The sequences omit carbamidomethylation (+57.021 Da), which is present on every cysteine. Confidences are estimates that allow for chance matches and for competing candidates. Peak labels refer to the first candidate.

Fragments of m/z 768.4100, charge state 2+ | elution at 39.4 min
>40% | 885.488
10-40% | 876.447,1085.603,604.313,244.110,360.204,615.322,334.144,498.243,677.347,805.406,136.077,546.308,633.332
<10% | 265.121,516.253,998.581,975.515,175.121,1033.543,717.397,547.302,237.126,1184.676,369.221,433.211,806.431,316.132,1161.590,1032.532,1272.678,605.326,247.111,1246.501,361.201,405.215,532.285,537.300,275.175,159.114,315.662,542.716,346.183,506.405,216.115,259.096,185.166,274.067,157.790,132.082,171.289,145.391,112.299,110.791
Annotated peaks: 275.175 (y3), 604.313 (y7), 717.397 (y8), 885.488 (y10), 998.581 (y11), 1085.603 (y12), 1184.676 (y13), 265.121 (b2), 247.111 (b2-H2O), 334.144 (b3-H2O), 433.211 (b4-H2O), 633.332 (b6-H2O), 237.126 (a2), 136.077 (imm Y)
Peptide matches:
#1 YTSVSLPAIGTGNAGK [99%]
Modified residues: none
Chemical formula: C67H110N18O23
Calculated mass: 1534.7991 Da
Intensity explained: 48%
From protein: Protein mono-ADP-ribosyltransferase PARP15 (PARP15, Q460N3)
Taxon: Homo sapiens

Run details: Derived from Homo sapiens. Digestion: trypsin. Peptide fragmentation: HCD.